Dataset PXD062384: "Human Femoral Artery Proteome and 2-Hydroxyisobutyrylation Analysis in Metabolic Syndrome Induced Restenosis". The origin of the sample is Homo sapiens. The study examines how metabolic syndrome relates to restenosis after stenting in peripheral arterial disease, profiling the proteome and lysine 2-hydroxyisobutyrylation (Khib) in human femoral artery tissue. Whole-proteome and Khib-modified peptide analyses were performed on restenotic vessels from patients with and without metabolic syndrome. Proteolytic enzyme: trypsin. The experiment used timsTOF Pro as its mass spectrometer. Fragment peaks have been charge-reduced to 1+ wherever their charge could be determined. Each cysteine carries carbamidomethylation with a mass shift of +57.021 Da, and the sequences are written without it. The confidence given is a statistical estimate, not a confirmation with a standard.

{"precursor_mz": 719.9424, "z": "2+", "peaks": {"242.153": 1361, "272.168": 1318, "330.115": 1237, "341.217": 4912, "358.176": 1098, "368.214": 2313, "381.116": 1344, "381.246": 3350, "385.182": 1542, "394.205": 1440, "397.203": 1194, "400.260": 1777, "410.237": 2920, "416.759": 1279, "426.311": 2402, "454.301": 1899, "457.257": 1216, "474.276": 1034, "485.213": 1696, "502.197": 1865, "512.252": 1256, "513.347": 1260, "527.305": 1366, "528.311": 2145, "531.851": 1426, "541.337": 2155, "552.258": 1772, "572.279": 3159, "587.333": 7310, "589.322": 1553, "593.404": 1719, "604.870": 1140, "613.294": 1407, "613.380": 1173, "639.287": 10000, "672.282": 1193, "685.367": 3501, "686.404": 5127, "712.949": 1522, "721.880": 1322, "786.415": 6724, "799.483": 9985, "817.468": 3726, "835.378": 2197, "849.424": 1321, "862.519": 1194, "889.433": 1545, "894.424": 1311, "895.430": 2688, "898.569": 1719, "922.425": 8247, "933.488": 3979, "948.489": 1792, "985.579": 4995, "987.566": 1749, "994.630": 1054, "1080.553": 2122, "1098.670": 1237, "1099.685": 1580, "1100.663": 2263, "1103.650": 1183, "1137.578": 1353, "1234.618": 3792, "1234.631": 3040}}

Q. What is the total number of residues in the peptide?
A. It contains 13 residues.

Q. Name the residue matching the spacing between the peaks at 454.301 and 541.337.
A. The residue mass of serine (S) is 87.032, which matches the gap of 87.036.

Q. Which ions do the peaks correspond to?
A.
ion	m/z
y5+	587.333
y6+	686.404
y7+	799.483
y8+	898.569
y9+	985.579
y10+	1098.670
b3+	341.217
b4+	454.301
b5+	541.337
y11-H2O++	604.870
b11-H2O+	1099.685
b11-NH3+	1100.663
a4+	426.311

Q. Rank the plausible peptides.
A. {"LVQLSVLVPPAFR": "very strong"}

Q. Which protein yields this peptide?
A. Hemicentin-2 (HMCN2, Q8NDA2), residues 3029 to 3041.

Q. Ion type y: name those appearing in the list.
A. y5, y6, y7, y8, y9 and y10.